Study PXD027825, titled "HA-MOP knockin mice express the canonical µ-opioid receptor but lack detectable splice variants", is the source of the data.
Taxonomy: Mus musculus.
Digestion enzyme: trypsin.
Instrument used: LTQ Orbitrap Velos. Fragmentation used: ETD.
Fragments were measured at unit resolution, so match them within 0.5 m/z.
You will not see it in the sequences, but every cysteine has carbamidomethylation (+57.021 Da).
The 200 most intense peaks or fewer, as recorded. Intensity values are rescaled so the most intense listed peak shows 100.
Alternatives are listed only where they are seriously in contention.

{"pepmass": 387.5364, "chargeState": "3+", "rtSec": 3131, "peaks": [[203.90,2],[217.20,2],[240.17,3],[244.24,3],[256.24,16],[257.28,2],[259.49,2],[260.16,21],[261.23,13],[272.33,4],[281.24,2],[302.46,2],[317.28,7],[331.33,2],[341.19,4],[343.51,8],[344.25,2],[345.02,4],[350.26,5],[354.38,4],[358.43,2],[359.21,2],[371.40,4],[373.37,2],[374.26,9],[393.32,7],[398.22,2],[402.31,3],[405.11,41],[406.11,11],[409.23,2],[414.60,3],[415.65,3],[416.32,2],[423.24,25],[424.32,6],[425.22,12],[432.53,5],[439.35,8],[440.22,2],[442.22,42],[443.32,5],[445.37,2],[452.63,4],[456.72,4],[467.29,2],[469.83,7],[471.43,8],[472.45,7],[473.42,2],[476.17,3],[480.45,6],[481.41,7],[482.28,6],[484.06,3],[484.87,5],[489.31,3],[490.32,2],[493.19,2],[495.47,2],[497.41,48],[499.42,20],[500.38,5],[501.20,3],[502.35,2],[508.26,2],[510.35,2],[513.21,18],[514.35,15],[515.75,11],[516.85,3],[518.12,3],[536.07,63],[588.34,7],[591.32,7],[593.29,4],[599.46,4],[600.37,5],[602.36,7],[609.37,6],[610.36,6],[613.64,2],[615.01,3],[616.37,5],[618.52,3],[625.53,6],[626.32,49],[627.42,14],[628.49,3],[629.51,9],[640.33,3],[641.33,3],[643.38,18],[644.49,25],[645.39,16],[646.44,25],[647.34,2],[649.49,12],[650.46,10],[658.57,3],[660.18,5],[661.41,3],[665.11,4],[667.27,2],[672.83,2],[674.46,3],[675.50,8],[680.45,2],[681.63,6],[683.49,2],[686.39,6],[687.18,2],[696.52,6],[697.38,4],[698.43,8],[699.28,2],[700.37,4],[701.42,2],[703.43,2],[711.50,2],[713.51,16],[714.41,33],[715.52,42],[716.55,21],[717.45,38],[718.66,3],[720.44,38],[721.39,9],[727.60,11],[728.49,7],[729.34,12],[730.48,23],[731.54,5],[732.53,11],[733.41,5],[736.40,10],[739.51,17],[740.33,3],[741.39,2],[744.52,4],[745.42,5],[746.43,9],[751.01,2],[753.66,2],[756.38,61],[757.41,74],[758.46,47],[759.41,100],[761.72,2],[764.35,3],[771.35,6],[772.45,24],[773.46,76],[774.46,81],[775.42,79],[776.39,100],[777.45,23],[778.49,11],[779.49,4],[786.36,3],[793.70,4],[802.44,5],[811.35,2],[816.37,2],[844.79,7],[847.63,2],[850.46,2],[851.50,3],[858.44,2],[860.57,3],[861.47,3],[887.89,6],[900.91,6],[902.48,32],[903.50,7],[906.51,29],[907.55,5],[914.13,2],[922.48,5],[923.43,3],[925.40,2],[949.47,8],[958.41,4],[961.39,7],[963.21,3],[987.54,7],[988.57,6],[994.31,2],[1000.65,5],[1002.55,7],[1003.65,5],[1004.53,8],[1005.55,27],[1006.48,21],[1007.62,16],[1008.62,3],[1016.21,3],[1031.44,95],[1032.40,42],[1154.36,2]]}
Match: HTEGAILYEK [confident, 99%]
Modified residues: none; Elemental formula: C52H81N13O17; Mass error: +0.0 ppm; Protein match: SH2 domain-containing protein 3C (Sh2d3c, Q9QZS8); Residues: 705-714
Assignments:
c2: 256.24
z2: 260.16
z3: 423.24
c4: 442.22
c5: 513.21
c6: 626.32
z5: 649.49
z6: 720.44
c7: 739.51
z7: 777.45
c8: 902.48
z8: 906.51
c9: 1031.44